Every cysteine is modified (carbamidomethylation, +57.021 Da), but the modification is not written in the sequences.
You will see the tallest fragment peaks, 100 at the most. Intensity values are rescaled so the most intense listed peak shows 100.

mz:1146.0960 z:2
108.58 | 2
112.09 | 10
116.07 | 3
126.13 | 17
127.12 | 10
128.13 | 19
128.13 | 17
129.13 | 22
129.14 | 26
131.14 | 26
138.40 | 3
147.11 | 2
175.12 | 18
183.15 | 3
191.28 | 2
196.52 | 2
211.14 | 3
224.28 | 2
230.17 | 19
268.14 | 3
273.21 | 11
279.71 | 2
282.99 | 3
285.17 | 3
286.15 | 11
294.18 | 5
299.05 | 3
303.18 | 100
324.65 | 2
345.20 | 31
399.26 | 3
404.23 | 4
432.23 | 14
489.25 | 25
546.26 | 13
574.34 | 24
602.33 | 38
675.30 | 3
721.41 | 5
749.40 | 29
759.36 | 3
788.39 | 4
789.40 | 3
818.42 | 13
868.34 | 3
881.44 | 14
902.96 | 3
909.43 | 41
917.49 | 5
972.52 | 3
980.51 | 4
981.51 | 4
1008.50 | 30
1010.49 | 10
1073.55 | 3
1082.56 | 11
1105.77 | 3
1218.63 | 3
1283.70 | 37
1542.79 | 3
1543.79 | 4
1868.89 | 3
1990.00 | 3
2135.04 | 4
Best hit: TKDSGLFCVPLTALLEQDQR - fairly high
PTMs: only the fixed ones
Theoretical neutral mass: 2290.1627 Da
Precursor mass error: +6.4 ppm
Explained intensity: 29%
Bond coverage: 9 of 19
Taxon: Homo sapiens
Ions assigned:
303.18 y2
1283.70 y11
175.12 y1
546.26 y4
286.15 y2-NH3
112.09 immonium R-NH3
788.39 y6
1543.79 y13 iso1
972.52 y8
285.17 y2-H2O
1218.63 b11
1542.79 y13
1073.55 y9
399.26 internal LTAL
675.30 y5

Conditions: Source species: Homo sapiens. Experimental condition: strain: U1810; material: lung cancer cell line cells; time: 32 h after transfection; method: TMT-10plex, HiRIEF, Q Exactive. Cleaved with trypsin. These are HCD spectra.